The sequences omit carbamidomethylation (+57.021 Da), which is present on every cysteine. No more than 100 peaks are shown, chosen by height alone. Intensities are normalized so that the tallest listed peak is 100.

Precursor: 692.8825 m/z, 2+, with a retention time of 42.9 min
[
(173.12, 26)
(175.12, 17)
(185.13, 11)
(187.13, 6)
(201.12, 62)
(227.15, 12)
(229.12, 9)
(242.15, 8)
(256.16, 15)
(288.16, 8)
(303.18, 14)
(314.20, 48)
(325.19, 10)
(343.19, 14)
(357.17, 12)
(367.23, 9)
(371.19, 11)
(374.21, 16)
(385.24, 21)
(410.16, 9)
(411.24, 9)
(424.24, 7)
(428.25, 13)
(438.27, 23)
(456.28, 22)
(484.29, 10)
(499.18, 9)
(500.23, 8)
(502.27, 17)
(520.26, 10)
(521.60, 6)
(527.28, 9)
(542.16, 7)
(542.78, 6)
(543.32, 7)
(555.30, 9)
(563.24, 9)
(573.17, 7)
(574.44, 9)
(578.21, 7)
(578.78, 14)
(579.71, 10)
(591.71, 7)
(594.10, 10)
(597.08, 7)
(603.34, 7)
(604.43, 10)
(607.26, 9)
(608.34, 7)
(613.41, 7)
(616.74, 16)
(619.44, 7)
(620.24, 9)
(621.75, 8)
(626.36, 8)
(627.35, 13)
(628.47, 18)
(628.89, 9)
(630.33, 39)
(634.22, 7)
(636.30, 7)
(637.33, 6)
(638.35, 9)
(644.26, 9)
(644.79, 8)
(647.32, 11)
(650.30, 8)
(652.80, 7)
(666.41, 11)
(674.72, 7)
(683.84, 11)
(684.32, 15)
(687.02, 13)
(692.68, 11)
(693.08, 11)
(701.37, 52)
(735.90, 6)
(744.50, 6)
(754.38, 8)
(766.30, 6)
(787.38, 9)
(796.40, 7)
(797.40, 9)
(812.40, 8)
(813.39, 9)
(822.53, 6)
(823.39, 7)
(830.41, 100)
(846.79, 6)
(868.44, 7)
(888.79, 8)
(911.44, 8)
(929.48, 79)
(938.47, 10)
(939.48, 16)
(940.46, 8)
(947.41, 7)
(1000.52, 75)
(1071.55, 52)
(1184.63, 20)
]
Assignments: [(175.12, "y1 +R"), (303.18, "y2 +Q"), (374.21, "y3 +A"), (502.27, "y4 +Q"), (630.33, "y5 +Q"), (701.37, "y6 +A"), (830.41, "y7 +E"), (929.48, "y8 +V"), (1000.52, "y9 +A"), (1071.55, "y10 +A"), (1184.63, "y11 +L"), (201.12, "b2 +SL"), (314.20, "b3 +L"), (385.24, "b4 +A"), (456.28, "b5 +A"), (812.40, "y7-H2O"), (813.39, "y7-NH3"), (527.28, "y10-H2O++"), (367.23, "b4-H2O"), (438.27, "b5-H2O"), (229.12, "VE internal"), (242.15, "AAV internal"), (371.19, "AAVE internal")]
Possible identities:
- SLLAAVEAQQAQR [firm, 99%]
Mods: none | Chemical formula: C58H101N19O20 | Precursor mass error: +2.5 ppm | Source protein: Uncharacterized protein (TGME49_245560, S8G005) | Protein positions: 1838-1850 | Taxon: Toxoplasma gondii | Precursor neutral mass: 1383.750 Da | Order taken from the database: S1-L2

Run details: Sample organism: Toxoplasma gondii ME49. Sample conditions: extract: streptavidin enrichment of biotinylated proteins, in-gel tryptic digest. Enzyme used for proteolysis: trypsin.